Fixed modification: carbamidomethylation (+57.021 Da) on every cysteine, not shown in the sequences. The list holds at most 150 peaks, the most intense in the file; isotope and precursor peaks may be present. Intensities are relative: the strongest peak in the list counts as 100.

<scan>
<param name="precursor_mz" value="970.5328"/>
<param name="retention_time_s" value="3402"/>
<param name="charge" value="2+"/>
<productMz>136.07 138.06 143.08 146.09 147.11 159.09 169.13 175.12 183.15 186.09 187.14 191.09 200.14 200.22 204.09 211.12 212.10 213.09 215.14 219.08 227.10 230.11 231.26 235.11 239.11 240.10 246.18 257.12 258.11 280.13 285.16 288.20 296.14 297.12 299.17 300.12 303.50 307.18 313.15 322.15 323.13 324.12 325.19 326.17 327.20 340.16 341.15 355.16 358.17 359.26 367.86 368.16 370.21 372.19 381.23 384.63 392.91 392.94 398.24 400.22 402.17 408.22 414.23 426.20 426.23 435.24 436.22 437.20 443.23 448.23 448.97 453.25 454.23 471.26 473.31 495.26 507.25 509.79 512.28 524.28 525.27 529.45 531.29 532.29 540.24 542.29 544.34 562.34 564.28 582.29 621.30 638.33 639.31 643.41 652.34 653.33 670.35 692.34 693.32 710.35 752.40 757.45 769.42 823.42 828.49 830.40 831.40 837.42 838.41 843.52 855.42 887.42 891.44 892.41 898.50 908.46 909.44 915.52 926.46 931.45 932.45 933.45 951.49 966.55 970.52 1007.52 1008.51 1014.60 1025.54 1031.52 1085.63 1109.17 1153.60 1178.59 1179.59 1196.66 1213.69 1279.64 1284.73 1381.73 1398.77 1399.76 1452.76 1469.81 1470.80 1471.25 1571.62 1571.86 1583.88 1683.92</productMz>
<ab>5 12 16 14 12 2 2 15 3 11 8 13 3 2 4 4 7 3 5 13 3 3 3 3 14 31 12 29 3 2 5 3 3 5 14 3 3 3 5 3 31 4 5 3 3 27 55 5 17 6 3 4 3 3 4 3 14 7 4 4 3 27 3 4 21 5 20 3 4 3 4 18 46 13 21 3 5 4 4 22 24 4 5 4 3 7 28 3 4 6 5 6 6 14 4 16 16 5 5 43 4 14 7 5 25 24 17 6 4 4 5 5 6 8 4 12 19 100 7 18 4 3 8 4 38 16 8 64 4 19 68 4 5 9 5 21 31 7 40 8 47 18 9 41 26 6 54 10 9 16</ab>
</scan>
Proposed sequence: QQTLANAQAVSANVANLVK (high, 99%)
Mods: none | Molecular formula: C82H142N26O28 | Monoisotopic mass: 1939.0487 Da | Precursor mass error: +1.2 ppm | Intensity explained: 62% | Backbone bonds with an ion: 17 of 18 | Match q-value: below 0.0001
Ion assignments: 915.52 = y9, 1085.63 = y11, 1014.60 = y10, 341.15 = b3-NH3, 1398.77 = y14, 454.23 = b4-NH3, 710.35 = b7-NH3, 1469.81 = y15, 1284.73 = y13, 240.10 = b2-NH3, 1213.69 = y12, 257.12 = b2, 544.34 = y5, 340.16 = b3-H2O, 1470.80 = y15 iso1, 828.49 = y8, 525.27 = b5-NH3, 524.28 = b5-H2O, 1196.66 = y12-NH3, 473.31 = y4, 909.44 = b9-NH3, 453.25 = b4-H2O, 1399.76 = y14 iso1, 358.17 = b3, 1007.52 = b10-H2O, 1683.92 = y17, 757.45 = y7, 239.11 = b2-H2O, 299.17 = internal-LAN, 643.41 = y6, 471.26 = b4, 908.46 = b9-H2O, 147.11 = y1, 246.18 = y2, 186.09 = internal-AN, 1452.76 = y15-NH3, 1008.51 = b10-NH3, 1381.73 = y14-NH3, 187.14 = internal-TL-CO, 1279.64 = b13-H2O, 926.46 = b9, 542.29 = b5, 212.10 = internal-QT-H2O, 639.31 = b6-NH3, 837.42 = b8-H2O, 638.33 = b6-H2O, 359.26 = y3, 285.16 = internal-ANV, 215.14 = internal-TL, 855.42 = b8, 398.24 = internal-VANL, 898.50 = y9-NH3, 838.41 = b8-NH3, 1025.54 = b10, 400.22 = internal-TLAN, 230.11 = internal-QT, 370.21 = internal-LANA, 372.19 = internal-VSAN, 414.23 = internal-QTLA, 327.20 = internal-NLV

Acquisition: Source organism: Schistosoma mansoni. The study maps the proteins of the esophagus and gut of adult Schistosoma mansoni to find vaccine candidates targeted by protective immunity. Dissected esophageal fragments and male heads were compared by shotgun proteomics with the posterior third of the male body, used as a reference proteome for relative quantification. The proteins were cleaved with trypsin.